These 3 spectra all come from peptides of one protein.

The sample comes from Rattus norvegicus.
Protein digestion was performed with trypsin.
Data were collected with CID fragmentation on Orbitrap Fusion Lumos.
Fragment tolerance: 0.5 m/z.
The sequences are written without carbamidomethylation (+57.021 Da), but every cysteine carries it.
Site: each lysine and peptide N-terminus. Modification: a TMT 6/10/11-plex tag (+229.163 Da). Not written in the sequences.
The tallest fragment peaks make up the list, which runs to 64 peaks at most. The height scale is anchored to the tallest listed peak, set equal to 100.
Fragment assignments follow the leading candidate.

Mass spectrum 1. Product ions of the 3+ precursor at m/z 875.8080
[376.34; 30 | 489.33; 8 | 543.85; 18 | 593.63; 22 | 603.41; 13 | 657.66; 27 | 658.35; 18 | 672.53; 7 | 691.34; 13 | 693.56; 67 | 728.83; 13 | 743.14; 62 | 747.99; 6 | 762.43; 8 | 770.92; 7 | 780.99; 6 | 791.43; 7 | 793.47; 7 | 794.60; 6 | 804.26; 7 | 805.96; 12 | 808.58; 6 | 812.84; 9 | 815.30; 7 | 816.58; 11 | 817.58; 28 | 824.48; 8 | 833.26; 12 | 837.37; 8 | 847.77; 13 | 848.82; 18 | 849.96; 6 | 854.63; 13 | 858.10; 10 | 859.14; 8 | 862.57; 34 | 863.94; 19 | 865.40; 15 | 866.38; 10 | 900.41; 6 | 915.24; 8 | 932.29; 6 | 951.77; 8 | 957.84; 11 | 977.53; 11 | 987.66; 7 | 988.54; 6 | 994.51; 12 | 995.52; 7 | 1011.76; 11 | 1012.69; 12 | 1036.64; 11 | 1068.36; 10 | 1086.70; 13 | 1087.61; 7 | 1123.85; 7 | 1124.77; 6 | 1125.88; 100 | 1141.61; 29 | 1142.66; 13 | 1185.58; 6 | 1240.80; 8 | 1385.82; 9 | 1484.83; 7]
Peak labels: y1 (376.34), y2 (489.33), y3 (603.41), y5 (865.40), y6 (994.51), y7 (1141.61), y8 (1240.80), b7 (987.66), b8 (1086.70), b8^2 (543.85), b9 (1185.58), b9^2 (593.63), b10^2 (658.35), b11 (1385.82), b11^2 (693.56), b12 (1484.83), b12^2 (743.14), b13^2 (816.58), b18^2 (1125.88), y6-17 (977.53), y5+i (866.38), y6+i (995.52), b8+i (1087.61), y7+i (1142.66)
Best candidate: ELSTVDLVVEAVFEDM[+15.9949]NLK
Probability: 0.99

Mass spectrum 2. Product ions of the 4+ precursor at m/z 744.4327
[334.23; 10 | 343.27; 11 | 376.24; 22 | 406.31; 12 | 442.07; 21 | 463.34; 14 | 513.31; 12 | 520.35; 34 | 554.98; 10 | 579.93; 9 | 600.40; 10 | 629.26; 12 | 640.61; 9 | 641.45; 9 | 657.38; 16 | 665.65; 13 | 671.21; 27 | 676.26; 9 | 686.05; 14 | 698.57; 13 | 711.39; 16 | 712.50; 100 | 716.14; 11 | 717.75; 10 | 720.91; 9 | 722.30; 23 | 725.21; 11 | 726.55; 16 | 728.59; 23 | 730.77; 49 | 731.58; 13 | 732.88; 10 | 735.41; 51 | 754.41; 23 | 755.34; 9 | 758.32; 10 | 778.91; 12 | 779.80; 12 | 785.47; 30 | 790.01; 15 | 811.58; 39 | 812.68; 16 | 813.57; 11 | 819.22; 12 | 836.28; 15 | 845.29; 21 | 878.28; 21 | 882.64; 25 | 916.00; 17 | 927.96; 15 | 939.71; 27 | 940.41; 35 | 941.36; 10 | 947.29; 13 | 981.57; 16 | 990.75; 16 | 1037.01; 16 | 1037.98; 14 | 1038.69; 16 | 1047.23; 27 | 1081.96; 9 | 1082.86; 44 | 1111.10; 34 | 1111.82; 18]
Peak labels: y1 (376.24), y2 (463.34), y3 (520.35), y4 (657.38), y5 (754.41), y6 (811.58), y16^3 (730.77), b1 (343.27), b3 (513.31), b4 (641.45), b6 (785.47), b11^2 (790.01), b13^2 (947.29), b14^2 (990.75), b17^2 (1111.10), b5 or y15^3 (698.57), y7 or b7 (882.64), y15^2 or b15^2 (1047.23), b16^2 or y9 (1082.86), y5+i (755.34), y6+i (812.68)
Best candidate: LVAQGSPPLKEWQSLAGPHGSK
Probability: 0.99

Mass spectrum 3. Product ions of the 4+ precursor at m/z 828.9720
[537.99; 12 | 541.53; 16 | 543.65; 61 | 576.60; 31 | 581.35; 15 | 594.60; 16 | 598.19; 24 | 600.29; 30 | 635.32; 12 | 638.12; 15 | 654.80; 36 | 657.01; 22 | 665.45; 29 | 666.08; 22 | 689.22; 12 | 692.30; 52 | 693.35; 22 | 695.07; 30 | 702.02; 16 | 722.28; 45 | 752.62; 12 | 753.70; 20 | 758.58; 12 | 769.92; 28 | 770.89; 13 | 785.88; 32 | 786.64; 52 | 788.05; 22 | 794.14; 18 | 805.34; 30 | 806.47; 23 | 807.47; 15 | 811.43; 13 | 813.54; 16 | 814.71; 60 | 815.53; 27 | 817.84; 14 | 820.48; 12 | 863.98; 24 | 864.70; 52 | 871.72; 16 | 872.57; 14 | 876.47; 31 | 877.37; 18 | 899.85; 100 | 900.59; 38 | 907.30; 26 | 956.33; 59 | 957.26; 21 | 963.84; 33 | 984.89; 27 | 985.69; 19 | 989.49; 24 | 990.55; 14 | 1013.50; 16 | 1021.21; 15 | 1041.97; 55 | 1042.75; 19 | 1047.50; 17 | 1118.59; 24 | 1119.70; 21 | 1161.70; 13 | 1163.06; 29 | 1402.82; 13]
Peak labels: y4 (635.32), y5 (692.30), y6 (805.34), y7 (876.47), y8 (989.49), y9 (1118.59), y13 (1402.82), y13^2 (702.02), y14^2 (758.58), y15^2 (794.14), b5^2 (537.99), b6^2 (594.60), b8^2 (665.45), b9^2 (722.28), b11^2 (814.71), b13^2 (899.85), b14^2 (956.33), b15^2 (984.89), b16^2 (1013.50), b17^2 (1041.97), b19^2 (1163.06), y5+i (693.35), y7+i (877.37), y8+i (990.55), y9+i (1119.70)
Best candidate: YQKPVLAAIQGVALGGGLELALGCHYR
Probability: 0.99

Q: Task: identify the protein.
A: Peroxisomal bifunctional enzyme (Ehhadh, P07896).

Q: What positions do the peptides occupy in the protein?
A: YQKPVLAAIQGVALGGGLELALGCHYR (85-111), ELSTVDLVVEAVFEDMNLK (370-388), LVAQGSPPLKEWQSLAGPHGSK (700-721).

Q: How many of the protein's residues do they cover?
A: Residue count: 68 covered of 722 total (9%).